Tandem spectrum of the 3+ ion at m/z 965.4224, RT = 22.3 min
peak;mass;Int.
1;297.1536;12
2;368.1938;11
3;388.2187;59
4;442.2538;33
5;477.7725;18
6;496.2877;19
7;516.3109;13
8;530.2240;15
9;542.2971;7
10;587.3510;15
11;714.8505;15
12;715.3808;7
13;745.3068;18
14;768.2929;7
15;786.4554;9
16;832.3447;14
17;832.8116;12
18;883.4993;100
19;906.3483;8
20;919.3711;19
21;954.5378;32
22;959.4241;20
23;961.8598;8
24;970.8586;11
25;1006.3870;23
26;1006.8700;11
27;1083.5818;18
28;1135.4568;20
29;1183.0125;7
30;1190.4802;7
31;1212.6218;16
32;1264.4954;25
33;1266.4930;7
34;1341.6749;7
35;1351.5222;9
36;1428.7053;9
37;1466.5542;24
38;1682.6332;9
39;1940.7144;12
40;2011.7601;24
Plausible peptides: {"REEDSQSSSEESDSEEEAPAQAKPSGK": "firm, 99%"}
Mods: none | Formula: C113H180N34O55 | Calculated mass: 2893.2333 Da | Species: Homo sapiens | Observed mass: 2893.245 Da
What each peak is: 883.4993 (y9); 388.2187 (y4); 442.2538 (y9(2+)); 954.5378 (y10); 1264.4954 (b11); 2011.7601 (b18); 1466.5542 (b13); 1006.3870 (b18(2+)); 1135.4568 (b10); 959.4241 (prec-H2O(3+)); 496.2877 (int(PAQAK)); 919.3711 (b8); 745.3068 (b6); 1083.5818 (y11); 477.7725 (y10(2+)); 1212.6218 (y12); 587.3510 (y6); 714.8505 (y14(2+)); 530.2240 (b4); 832.3447 (b7); 516.3109 (y5); 1940.7144 (b17); 832.8116 (b15-H2O(2+)); 297.1536 (int(PAQ)); 970.8586 (b17(2+)); 368.1938 (int(APAQ)); 1682.6332 (b15); 786.4554 (y8); 1428.7053 (y14); 1351.5222 (b12); 961.8598 (b17-H2O(2+)); 906.3483 (b16(2+)); 1341.6749 (y13); 542.2971 (y11(2+)); 768.2929 (b14-H2O(2+)); 1183.0125 (y23(2+))

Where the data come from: Source species: Homo sapiens. Sample details: strain: HEK293T; material: cells. Protein cleavage by trypsin. Fragmentation = HCD.